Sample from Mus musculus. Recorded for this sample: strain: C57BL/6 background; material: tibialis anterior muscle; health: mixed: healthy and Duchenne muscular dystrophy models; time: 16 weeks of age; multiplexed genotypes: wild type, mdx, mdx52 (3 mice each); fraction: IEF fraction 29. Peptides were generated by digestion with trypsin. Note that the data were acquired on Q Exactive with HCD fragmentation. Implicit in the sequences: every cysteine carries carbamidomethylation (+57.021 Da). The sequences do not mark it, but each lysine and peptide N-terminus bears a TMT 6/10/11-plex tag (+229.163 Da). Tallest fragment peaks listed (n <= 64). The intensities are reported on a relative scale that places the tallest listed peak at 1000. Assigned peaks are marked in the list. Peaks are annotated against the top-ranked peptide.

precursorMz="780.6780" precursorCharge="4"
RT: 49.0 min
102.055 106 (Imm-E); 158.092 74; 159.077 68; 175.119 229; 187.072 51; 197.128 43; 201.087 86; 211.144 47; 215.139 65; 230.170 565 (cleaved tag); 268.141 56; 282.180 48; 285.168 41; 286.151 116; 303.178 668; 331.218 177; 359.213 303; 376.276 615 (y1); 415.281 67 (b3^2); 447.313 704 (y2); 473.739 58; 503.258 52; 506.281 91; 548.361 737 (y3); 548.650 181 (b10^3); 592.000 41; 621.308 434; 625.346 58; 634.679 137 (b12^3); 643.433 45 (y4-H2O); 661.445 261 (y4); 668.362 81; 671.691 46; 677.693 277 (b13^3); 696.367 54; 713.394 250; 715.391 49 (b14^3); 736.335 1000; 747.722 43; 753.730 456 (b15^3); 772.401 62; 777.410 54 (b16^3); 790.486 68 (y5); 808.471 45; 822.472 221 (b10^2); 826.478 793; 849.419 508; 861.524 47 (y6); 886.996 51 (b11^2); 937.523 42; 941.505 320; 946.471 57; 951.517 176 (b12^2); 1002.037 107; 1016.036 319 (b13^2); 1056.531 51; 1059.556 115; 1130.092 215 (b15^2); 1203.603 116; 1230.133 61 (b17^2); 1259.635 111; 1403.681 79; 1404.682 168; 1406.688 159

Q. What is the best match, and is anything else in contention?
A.
#1 IKELTERAEDEEEIN(deam)AELTAK (confidence 95%)

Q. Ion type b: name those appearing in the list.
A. b3, b10, b11, b12, b13, b14, b15, b16 and b17.